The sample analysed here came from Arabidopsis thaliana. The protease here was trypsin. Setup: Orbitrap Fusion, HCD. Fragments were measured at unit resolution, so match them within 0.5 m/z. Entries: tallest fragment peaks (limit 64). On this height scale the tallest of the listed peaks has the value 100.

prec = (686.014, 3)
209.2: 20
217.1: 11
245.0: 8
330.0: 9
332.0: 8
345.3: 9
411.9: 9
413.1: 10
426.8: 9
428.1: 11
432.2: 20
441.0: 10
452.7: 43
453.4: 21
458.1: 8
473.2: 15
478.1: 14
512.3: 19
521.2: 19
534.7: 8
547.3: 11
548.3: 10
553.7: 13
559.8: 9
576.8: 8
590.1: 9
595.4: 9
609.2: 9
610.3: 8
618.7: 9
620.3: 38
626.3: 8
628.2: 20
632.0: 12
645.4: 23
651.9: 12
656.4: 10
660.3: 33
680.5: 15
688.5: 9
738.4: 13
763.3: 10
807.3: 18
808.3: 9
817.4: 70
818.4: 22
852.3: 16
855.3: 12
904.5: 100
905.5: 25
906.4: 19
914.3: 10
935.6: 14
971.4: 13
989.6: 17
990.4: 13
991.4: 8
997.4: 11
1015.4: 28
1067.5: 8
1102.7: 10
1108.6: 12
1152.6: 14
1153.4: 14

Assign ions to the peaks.
y4	432.2
y5 +D	547.3
y6 +L	660.3
y7 +F	807.3
y8 +P	904.5
y9^2+ +H	521.2
y11^2+ +PT	620.3
y16^2+	935.6
b7	817.4
b8 +P	914.3
b8^2+	458.1
b9 +T	1015.4
b10 +H	1152.6
b10^2+	576.8
y8^2+ or y12^3+	452.7
y7 iso1	808.3
b7 iso1	818.4
y8 iso1	905.5

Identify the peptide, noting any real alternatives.
SVDFRPDPTHPFLDLSGR
Confidence in the match: firm, 99%
Could also be: none

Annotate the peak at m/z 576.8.
Peak at m/z 576.8, assigned b10^2+: the first 10 residues (SVDFRPDPTH), charge 2+.

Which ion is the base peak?
The peak at m/z 904.5 belongs to y8, i.e. the last 8 residues (PFLDLSGR), charge 1+.

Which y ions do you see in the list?
y4, y5, y6, y7, y8, y9, y11 and y16.